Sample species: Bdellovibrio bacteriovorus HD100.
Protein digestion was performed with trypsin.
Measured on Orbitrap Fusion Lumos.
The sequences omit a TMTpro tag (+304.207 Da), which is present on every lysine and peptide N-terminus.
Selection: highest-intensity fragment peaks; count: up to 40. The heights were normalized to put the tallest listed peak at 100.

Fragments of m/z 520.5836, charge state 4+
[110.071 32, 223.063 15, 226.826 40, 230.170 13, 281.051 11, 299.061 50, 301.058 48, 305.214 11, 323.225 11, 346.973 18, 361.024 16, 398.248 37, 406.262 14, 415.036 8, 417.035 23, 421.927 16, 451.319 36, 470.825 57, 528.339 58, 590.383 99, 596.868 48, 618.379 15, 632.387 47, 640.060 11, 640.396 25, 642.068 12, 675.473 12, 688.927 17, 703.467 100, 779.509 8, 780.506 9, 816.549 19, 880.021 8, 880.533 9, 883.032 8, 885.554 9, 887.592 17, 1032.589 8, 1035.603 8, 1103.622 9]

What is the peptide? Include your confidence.
TLALIAHDGKK
Confidence: 99%
Close rivals: none in contention

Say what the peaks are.
110.071 (Imm-H); 305.214 (cleaved tag); 398.248 (y5+++); 406.262 (b1); 421.927 (y6+++); 451.319 (y1); 470.825 (y3++); 528.339 (y4++); 590.383 (b3); 596.868 (y5++); 632.387 (y6++); 675.473 (a4); 688.927 (y7++); 703.467 (b4); 816.549 (b5); 887.592 (b6)